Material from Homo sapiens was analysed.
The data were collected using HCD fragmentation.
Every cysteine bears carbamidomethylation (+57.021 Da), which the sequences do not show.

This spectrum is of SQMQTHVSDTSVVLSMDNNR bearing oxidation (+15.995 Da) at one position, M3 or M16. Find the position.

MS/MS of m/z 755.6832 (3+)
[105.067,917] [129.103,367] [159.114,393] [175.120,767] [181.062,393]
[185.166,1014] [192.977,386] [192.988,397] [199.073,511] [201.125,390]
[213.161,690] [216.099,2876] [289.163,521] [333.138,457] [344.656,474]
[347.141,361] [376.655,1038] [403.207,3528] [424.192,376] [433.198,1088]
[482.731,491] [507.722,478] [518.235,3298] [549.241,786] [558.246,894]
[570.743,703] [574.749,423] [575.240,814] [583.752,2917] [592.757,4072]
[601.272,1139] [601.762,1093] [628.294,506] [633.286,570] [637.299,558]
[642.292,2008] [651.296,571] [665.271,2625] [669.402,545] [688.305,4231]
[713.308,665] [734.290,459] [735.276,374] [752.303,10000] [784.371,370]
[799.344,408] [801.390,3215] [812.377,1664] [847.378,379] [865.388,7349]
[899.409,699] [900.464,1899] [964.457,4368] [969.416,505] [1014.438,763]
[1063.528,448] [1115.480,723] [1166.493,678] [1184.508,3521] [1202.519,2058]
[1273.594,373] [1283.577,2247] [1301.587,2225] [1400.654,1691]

M16 carries the modification: SQMQTHVSDTSVVLSM(+15.99)DNNR. A fit to y5 at 665.271, y6 at 752.303 and y8 at 964.457 is obtained with M16 and not with M3.

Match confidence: near certain, 99%
Marked peaks: y1 (175.120); int(VL-CO) (185.166); b2-NH3 (199.073); int(LS) (201.125); int(VL) (213.161); b2 (216.099); y2 (289.163); y5++ (333.138); y6-CH4SO++ (344.656); b3 (347.141); y6++ (376.655); y3 (403.207); y7-H2O++ (424.192); y7++ (433.198); y8++ (482.731); b9++ (507.722); y4 (518.235); b10-H2O++ (549.241); b10++ (558.246); b11-H2O++ (592.757); y5-CH4SO (601.272); b11++ (601.762); b12-H2O++ (642.292); b12++ (651.296); y5 (665.271); y6-CH4SO (688.305); b6 (713.308); y6-H2O (734.290); y6-NH3 (735.276); y6 (752.303); y7-CH4SO (801.390); b7 (812.377); y7-H2O (847.378); y7 (865.388); b8 (899.409); y8-CH4SO (900.464); y8 (964.457); b9 (1014.438); y9 (1063.528); b10 (1115.480); b11-H2O (1184.508); b11 (1202.519); a12 (1273.594); b12-H2O (1283.577); b12 (1301.587); b13 (1400.654)